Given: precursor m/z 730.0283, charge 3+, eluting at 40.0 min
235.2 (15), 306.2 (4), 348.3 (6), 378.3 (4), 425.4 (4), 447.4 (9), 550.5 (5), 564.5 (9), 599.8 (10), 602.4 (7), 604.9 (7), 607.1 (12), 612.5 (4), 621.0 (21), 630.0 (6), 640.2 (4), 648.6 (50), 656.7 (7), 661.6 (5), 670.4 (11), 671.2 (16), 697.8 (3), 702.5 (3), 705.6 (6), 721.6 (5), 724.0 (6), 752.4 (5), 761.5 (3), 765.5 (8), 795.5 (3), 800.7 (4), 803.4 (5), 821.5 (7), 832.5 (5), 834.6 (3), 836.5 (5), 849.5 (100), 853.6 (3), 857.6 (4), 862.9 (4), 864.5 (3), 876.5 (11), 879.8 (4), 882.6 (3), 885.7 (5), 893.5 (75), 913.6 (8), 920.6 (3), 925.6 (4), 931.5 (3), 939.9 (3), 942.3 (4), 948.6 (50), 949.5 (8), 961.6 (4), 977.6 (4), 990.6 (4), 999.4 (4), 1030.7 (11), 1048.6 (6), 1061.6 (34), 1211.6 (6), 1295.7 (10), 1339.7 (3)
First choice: KYAGTKEDPHLVPSTEEMR [0.99]
PTMs: none
Formula: C94H150N26O32S
Calculated monoisotopic mass: 2187.0630 Da
Intensity explained: 65%
Bond coverage: 10 of 18
From protein: Cytochrome c oxidase subunit 5B, mitochondrial (COX5B, A0ABM5G0W0)
Measured neutral mass: 2187.063 Da
Residues whose order the peaks leave open: Y2-A3, G4-T5, K6-D8, S14-E17, M18-R19
Peak assignments:
- y7, 849.5
- b8, 893.5
- y8, 948.6
- y11^2, 648.6
- y9, 1061.6
- b11^2, 621.0
- y18^2, 1030.7
- b12^2, 670.4
- y10^2, 599.8
- y11, 1295.7
- b10^2, 564.5
- b8^2 or b12^3, 447.4
- y16^2, 913.6
- y8 isotope, 949.5
- y7-NH3, 832.5
- y6, 752.4
- y2, 306.2
- y7^2, 425.4
- b9, 990.6
- y14^2, 834.6
- b12, 1339.7
- y8-NH3, 931.5

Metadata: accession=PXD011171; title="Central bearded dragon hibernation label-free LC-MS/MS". Material from Pogona vitticeps was analysed. Digested with trypsin. What were the spectra measured on? Orbitrap Fusion Lumos. Fragments were measured at unit resolution, so match them within 0.5 m/z.